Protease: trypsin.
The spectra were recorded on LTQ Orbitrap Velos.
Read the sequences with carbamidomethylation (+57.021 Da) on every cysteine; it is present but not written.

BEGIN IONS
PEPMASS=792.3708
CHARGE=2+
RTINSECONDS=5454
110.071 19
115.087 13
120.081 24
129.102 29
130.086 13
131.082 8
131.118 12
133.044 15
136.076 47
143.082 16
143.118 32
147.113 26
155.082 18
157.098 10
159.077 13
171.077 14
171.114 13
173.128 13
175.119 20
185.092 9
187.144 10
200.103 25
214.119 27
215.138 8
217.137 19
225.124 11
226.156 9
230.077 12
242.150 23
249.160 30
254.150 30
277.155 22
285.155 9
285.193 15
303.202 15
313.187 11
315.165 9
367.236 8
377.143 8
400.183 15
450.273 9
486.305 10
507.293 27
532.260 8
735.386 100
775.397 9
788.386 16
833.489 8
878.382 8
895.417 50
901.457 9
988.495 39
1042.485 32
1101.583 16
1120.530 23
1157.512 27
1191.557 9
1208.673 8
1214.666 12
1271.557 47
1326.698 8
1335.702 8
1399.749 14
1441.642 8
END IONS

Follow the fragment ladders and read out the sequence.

Precursor at m/z 792.3708 and 2+, hence neutral mass 1582.727 Da.

y series (read from the C-terminus; start 19.018, water plus a proton):
y1 147.113: +128.095 = K
y 303.202: +156.089 = perhaps R, or G + V (order unknown)
y 450.273: +147.071 = F
y 507.293: +57.020 = G
y 735.386: +228.093 = perhaps D + L/I, or E + V, or M + P, or N + N (order unknown)
y 895.417: +160.031 = C(+57.02)
y 1042.485: +147.068 = F
y 1157.512: +115.027 = D
y 1271.557: +114.045 = N
The whole peptide (MH+) lies 312.18 above the last y ion, matching a gap, not read here

Start at 1.007 (a proton) and follow the b series from the N-terminus:
b 143.082: +142.075 = possibly A + A
b 200.103: +57.021 = G
b 313.187: +113.084 = L/I

That gives [142.075 Da]GLNDFC[228.093 Da]GF[156.089 Da]K; these steps do not settle the rest. Any L could be I.

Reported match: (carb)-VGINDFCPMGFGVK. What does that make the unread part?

Gap 142.075 -> (carb)-V (142.074)
Gap 228.093 -> PM (228.093)
Gap 156.089 -> GV (156.090)
Whole peptide: calculated 1582.727 Da, measured 1582.727.

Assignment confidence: 85%
Identified fragments: 735.386 = y7 | 895.417 = y8 | 1271.557 = y11 | 1042.485 = y9 | 129.102 = y1-H2O | 507.293 = y5 | 1157.512 = y10 | 147.113 = y1 | 200.103 = b2 | 120.081 = imm. F | 143.082 = b1 | 303.202 = y3 | 285.193 = a3 | 400.183 = internal GIND | 133.044 = imm. C(cam) | 115.087 = a1 | 130.086 = y1-NH3 | 313.187 = b3 | 450.273 = y4 | 285.155 = internal GIN | 377.143 = internal NDF